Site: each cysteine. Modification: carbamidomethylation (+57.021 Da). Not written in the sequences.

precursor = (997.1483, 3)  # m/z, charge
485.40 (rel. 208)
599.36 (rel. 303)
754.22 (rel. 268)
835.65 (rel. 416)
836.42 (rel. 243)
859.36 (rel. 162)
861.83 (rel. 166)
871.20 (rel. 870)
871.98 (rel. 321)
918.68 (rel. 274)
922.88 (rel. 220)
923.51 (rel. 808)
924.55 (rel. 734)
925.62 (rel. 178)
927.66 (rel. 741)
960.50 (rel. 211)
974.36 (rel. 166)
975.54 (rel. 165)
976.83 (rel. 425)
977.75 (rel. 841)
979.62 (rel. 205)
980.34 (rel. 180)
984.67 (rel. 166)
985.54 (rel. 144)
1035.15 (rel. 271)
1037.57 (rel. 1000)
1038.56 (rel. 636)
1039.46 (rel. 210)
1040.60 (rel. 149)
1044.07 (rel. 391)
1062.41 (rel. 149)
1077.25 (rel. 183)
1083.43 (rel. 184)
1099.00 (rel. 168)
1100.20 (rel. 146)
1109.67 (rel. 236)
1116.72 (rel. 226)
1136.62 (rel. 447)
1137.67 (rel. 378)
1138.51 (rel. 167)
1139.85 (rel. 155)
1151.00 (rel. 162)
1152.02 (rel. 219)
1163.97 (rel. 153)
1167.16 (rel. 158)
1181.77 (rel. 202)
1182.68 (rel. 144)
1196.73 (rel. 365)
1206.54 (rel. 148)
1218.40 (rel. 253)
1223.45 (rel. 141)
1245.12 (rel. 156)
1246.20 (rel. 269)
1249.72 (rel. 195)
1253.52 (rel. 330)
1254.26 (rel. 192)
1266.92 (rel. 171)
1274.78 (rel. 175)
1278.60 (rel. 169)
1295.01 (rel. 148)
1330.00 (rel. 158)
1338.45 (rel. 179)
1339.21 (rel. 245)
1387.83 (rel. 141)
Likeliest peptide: NAEAVGDSCMMVGALYALVNPAGVYFAAK - 0.90
Modified residues: only the fixed ones
Calculated monoisotopic mass: 2988.4184 Da
Matched intensity: 38%
Bond coverage: 9 of 28
Precursor neutral mass: 2988.423 Da
Residues whose order the peaks leave open: N1-E3, A4-V5, G6-D7, S8-Y16, P21-V24, Y25-K29
Ion assignments:
599.36: y5
923.51: y9
1037.57: y10
1136.62: y11
1249.72: y12
1167.16: y22++
1253.52: y24++
1338.45: y26++
835.65: b16++
871.20: b17++
927.66: b18++
976.83: b19++
1038.56: y10 isotope
1137.67: y11 isotope

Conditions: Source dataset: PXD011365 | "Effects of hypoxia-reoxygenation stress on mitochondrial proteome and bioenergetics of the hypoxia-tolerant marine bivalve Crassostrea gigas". The sample material stems from Magallana gigas. Recorded for this sample: material: gill mitochondria; extract: phosphoprotein-enriched mitochondrial proteins. Proteins were proteolysed with trypsin. Low-resolution MS/MS; allow 0.5 m/z on fragment masses.